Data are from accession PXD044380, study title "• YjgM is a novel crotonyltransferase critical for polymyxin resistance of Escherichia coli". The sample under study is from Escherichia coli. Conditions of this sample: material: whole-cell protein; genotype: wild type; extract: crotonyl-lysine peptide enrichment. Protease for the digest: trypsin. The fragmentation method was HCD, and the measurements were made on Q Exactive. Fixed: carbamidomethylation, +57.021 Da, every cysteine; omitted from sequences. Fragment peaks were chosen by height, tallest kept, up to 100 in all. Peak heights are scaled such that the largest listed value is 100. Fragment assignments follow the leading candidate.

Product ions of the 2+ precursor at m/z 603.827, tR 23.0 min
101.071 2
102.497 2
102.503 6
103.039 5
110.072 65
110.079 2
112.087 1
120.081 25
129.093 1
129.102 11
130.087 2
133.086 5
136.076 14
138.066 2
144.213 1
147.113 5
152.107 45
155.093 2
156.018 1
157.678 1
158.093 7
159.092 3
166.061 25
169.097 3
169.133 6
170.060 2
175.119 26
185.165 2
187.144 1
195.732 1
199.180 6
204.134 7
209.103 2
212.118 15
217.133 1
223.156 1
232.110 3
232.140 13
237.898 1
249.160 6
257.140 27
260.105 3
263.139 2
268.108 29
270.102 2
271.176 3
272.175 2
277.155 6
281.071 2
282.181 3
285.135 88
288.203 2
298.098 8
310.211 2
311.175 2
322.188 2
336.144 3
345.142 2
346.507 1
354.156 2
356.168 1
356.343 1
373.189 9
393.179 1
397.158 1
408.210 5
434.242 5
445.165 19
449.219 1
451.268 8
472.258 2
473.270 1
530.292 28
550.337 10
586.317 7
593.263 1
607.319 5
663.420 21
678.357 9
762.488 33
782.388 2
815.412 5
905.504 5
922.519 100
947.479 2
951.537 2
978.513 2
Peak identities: imm. H = 110.072 | imm. R-17 = 112.087 | imm. F = 120.081 | imm. Y = 136.076 | y1-17 = 158.093 | y1 = 175.119 | int CV-28 = 232.110 | int YL-28 = 249.160 | a2 = 257.140 | int CV = 260.105 | int VY = 263.139 | int HC-28 = 270.102 | y2-17 = 271.176 | int YL = 277.155 | b2 = 285.135 | y2 = 288.203 | int HC = 298.098 | int CVL = 373.189 | y3-17 = 434.242 | b3 = 445.165 | y3 = 451.268 | int CVLV = 472.258 | y8^2 = 530.292 | y4 = 550.337 | y5 = 663.420 | y6 = 762.488 | y7 = 922.519
Putative peptide: FHCVLVYLR (prob. 0.99)
Modified residues: only the fixed ones
Chemical formula: C57H87N15O12S
Calculated mass: 1205.6379 Da
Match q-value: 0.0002
Protein match: dITP/XTP pyrophosphatase (rdgB, Q8XCU5)
Species: Escherichia coli